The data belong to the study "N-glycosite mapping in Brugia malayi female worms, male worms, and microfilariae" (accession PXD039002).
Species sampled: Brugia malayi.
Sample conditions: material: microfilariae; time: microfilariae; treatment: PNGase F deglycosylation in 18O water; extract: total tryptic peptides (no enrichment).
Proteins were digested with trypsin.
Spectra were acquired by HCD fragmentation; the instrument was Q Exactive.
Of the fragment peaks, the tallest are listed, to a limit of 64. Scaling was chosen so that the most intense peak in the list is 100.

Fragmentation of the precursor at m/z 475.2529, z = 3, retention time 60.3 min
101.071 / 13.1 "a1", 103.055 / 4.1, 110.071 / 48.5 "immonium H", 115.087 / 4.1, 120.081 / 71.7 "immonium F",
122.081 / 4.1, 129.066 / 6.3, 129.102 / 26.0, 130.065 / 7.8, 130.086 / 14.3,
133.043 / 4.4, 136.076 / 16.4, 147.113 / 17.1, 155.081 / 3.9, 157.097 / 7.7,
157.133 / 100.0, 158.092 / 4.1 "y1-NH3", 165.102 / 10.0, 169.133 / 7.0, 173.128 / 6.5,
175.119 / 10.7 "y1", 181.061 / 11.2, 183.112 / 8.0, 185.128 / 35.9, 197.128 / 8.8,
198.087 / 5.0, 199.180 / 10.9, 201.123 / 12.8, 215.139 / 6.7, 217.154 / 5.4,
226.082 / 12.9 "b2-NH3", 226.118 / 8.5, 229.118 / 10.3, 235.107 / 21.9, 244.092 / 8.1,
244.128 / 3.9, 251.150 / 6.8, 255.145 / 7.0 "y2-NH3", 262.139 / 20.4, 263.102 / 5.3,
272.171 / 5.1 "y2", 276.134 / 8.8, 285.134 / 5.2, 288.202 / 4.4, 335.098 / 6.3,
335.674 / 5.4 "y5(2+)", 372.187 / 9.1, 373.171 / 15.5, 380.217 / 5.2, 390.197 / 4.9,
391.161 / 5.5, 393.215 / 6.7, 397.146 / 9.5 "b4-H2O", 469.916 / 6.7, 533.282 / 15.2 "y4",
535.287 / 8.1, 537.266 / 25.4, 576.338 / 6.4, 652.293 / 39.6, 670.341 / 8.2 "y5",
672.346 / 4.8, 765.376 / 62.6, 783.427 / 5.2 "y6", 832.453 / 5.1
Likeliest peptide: QNGDIILHFNPR
Confidence: 90%
Mass error: +0.1 ppm; Matched intensity: 25%; Backbone bonds with an ion: 5 of 11; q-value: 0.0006; Protein: Galectin (Bma-lec-3, A0A4E9FEV9); Protein's organism: Brugia malayi; Residues whose order the peaks leave open: Q1-I6, F9-N10